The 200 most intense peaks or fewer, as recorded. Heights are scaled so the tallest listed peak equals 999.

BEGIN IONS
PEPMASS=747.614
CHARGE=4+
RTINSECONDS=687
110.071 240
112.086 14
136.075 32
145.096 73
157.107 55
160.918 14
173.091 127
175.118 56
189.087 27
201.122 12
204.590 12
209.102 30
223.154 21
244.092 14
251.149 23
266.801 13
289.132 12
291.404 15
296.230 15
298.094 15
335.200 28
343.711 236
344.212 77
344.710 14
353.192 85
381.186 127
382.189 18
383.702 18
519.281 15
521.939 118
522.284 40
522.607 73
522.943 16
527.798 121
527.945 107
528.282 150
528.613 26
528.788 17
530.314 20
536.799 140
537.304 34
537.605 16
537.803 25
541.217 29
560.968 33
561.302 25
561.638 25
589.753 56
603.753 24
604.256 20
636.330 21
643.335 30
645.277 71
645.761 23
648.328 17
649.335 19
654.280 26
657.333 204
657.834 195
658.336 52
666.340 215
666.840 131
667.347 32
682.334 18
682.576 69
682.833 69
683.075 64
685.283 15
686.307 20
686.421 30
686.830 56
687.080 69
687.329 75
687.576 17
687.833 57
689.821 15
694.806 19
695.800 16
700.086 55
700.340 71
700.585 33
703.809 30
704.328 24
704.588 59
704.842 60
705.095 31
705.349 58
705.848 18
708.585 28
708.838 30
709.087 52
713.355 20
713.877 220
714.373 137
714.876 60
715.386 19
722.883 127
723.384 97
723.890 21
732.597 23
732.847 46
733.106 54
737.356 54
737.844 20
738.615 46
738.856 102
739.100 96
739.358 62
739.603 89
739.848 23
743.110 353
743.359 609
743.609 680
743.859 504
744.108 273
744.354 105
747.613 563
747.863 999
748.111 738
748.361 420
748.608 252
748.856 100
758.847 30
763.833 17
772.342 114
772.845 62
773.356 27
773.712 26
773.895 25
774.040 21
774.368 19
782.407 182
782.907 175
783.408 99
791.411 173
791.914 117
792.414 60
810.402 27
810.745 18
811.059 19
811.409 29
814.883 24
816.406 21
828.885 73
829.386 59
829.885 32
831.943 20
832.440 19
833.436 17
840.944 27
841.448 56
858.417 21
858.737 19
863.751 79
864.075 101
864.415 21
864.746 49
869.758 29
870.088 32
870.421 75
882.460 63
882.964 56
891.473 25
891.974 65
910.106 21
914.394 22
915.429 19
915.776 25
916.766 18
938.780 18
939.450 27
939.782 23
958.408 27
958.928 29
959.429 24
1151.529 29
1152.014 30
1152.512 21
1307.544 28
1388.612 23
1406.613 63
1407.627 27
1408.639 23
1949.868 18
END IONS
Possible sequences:
- TAAHC[Carbamidomethyl]KMNEYTVHLGSDTLGDRRAQR (99%)
Modifications: carbamidomethylation on C5
Formula: C122H199N43O41S2
Calculated mass: 2986.4250 Da
Explained intensity: 78%
Observed mass: 2986.427 Da
Stretches of unproven order: T1-A2, M7-N8, E9-Y10, G15-D17, T18-D21, R23-Q25
Annotation:
precursor(4+) 13C 747.863
precursor(4+) 13C2 748.111
precursor-17(4+) 13C 743.609
precursor-17(4+) 743.359
precursor(4+) 747.613
precursor-17(4+) 13C2 743.859
precursor(4+) 13C3 748.361
precursor-18(4+) 743.110
precursor-17(4+) 13C3 744.108
imm H 110.071
y5(2+) 343.711
y13-18(2+) 713.877
y12(2+) 666.340
y12-18(2+) 657.333
y12-18(2+) 13C 657.834
y14-18(2+) 782.407
y14-18(2+) 13C 782.907
y14(2+) 791.411
y9-17(2+) 528.282
y9(2+) 536.799
y13-18(2+) 13C 714.373
y12(2+) 13C 666.840
b2 173.091
b4 381.186
y13(2+) 722.883
y9-18(2+) 527.798
y14(2+) 13C 791.914
b13(2+) 772.342
y14(3+) 527.945
y14-18(2+) 13C2 783.408
y13(2+) 13C 723.384
a4 353.192
y5(2+) 13C 344.212
y23(4+) 13C2 687.329
y22(3+) 13C2 870.421
b14(2+) 828.885
a2 145.096
b11-18(2+) 645.277
y23(4+) 13C 687.080
b12 1406.613
y16-18(2+) 882.460
b13(2+) 13C 772.845
y14(2+) 13C2 792.414
y13-18(2+) 13C2 714.876
y24(4+) 13C 704.842
y24(4+) 704.588
b14(2+) 13C 829.386
y24(4+) 13C3 705.349
y1 175.118
y16-18(2+) 13C 882.964
y23(4+) 686.830
y7-17 841.448
y1-18 157.107
y12-18(2+) 13C2 658.336
y9(2+) 13C 537.304
y15(3+) 560.968
b14(2+) 13C2 829.885
y22(3+) 13C 870.088
imm Y 136.075
y12(2+) 13C2 667.347
y24(4+) 13C2 705.095
int. AH 209.102
y5 686.421
b12(2+) 703.809
y22(3+) 869.758
b5 541.217
y5-17(2+) 335.200
b11 1307.544
b12 13C 1407.627
b17(2+) 958.408
y15(2+) 840.944
y20(3+) 773.712
b11(2+) 654.280
y15(3+) 13C 561.302
y16(2+) 891.473
y15(3+) 13C2 561.638
y9(2+) 13C2 537.803
b10(2+) 603.753
b12-18 1388.612
b12 13C2 1408.639
b11-17(2+) 645.761
int. HL 251.149
b8 914.394
y13(2+) 13C2 723.890
y20(3+) 13C 774.040
int. HL-28 223.154
y21(3+) 816.406
y4 530.314
y15-18(2+) 831.943
b10(2+) 13C 604.256
y15-18(2+) 13C 832.440
b12-18(2+) 694.806
y20(3+) 13C2 774.368
y23(3+) 915.429
b4 13C 382.189
y23(4+) 13C3 687.576
y9-17(2+) 13C 528.788
b13-17(2+) 763.833
int. HC[Carbamidomethyl] 298.094
y5(2+) 13C2 344.710
int. NE 244.092
imm R-17 112.086
int. C[Carbamidomethyl]K 289.132
int. TV 201.122

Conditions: The biological material was derived from Homo sapiens. Fragmentation method: HCD.